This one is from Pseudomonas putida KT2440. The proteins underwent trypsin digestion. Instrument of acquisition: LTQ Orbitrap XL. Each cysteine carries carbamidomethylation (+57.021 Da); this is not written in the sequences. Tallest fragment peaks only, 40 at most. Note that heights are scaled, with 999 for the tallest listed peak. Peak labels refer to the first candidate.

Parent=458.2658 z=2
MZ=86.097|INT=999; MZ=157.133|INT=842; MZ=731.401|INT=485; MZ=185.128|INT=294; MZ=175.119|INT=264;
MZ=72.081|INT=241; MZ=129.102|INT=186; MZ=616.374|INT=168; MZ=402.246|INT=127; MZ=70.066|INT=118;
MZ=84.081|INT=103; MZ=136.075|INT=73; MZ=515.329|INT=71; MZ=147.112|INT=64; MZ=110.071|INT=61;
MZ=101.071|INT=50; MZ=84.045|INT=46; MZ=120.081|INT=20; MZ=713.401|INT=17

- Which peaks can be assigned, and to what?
  y1 +R 175.119 | y3 +VQ 402.246 | y4 +L 515.329 | y5 +T 616.374 | y6 +D 731.401 | b2 +AL 185.128 | a2 157.133 | Imm-V 72.081 | Imm-Q-NH3 84.045 | Imm-L/I 86.097 | Imm-Q 101.071

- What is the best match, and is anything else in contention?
  - ALDTLVQR | almost certain, 99%

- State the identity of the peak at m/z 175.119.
  It is y1 at m/z 175.119: the last residue (R), charge 1+.

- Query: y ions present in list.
  y1, y3, y4, y5 and y6.